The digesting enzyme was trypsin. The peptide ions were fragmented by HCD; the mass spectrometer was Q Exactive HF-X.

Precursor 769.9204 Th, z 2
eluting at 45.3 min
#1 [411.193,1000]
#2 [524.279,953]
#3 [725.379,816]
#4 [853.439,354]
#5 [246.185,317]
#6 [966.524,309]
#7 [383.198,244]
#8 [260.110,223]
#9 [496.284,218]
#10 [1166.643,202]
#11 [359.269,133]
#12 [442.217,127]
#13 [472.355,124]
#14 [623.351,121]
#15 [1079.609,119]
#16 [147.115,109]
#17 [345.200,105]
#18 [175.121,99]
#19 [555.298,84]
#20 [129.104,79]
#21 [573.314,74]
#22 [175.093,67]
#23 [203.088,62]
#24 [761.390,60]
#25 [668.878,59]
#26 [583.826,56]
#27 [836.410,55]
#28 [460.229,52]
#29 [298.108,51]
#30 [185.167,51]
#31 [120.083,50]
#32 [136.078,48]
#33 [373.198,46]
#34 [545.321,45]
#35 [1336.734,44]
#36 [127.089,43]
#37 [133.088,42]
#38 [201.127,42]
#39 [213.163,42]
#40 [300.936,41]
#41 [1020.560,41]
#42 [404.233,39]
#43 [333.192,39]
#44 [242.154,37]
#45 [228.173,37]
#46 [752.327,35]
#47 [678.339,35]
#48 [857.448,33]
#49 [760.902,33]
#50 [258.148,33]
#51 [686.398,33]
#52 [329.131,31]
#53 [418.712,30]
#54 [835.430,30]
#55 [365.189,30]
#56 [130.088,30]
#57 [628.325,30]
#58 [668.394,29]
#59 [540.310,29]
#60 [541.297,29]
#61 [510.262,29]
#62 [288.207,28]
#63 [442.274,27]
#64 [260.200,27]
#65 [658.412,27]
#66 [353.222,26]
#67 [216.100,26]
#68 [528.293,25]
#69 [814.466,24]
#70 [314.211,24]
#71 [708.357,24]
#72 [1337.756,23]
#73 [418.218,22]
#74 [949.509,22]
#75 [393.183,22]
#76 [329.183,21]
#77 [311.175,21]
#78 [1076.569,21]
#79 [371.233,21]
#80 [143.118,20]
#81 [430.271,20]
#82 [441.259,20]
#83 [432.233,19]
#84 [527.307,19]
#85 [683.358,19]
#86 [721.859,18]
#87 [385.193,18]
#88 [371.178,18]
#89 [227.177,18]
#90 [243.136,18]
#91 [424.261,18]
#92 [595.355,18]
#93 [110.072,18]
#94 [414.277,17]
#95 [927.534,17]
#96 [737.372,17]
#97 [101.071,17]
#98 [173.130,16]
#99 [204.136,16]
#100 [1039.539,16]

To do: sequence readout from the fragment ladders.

Precursor m/z = 769.9204, charge = 2+, neutral mass = 1537.826 Da.

Take water plus a proton (19.018) as the start and read the y series from the C-terminus:
y1 175.121: +156.103 = R
y3 333.192: +158.071 = tentatively A + S, or G + T, order unknown
y4 404.233: +71.041 = A
y5 541.297: +137.064 = H
y6 628.325: +87.028 = S
y7 725.379: +97.054 = P
y8 853.439: +128.060 = Q
y9 966.524: +113.085 = L/I
y10 1079.609: +113.085 = L/I
y11 1166.643: +87.034 = S
From: last y ion; to: whole peptide (MH+); difference: 372.19 = a gap that this step does not resolve

b ions in order from the N-terminus, measured from a proton (1.007):
b2 203.088: +202.081 = tentatively A + M, or T + T, order unknown
b3 260.110: +57.022 = G
b4 373.198: +113.088 = L/I
b5 460.229: +87.031 = S
b6 573.314: +113.085 = L/I
b7 686.398: +113.084 = L/I
b8 814.466: +128.068 = Q

Result: [202.081 Da]GLSLLQPSHA[158.071 Da]R, incomplete where a mass is shown. L stands for leucine or isoleucine, which have the same mass.

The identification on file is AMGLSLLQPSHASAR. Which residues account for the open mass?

AM weighs 202.078, for the gap of 202.081.
SA weighs 158.069, for the gap of 158.071.
The peptide's calculated mass is 1537.803 Da.

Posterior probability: 99%
Assigned peaks: 175.121 (y1), 333.192 (y3), 404.233 (y4), 541.297 (y5), 628.325 (y6), 725.379 (y7), 853.439 (y8), 966.524 (y9), 1079.609 (y10), 540.310 (y10++), 1166.643 (y11), 583.826 (y11++), 668.878 (y13++), 203.088 (b2), 260.110 (b3), 373.198 (b4), 460.229 (b5), 573.314 (b6), 686.398 (b7), 814.466 (b8), 708.357 (y7-NH3), 835.430 (y8-H2O), 836.410 (y8-NH3), 418.218 (y8-H2O++), 418.712 (y8-NH3++), 442.217 (b5-H2O), 555.298 (b6-H2O), 668.394 (b7-H2O), 175.093 (a2), 345.200 (a4), 432.233 (a5), 545.321 (a6), 258.148 (int GLS), 314.211 (int LSL), 371.233 (int GLSL), 442.274 (int SLLQ), 101.071 (imm(Q)), 110.072 (imm(H))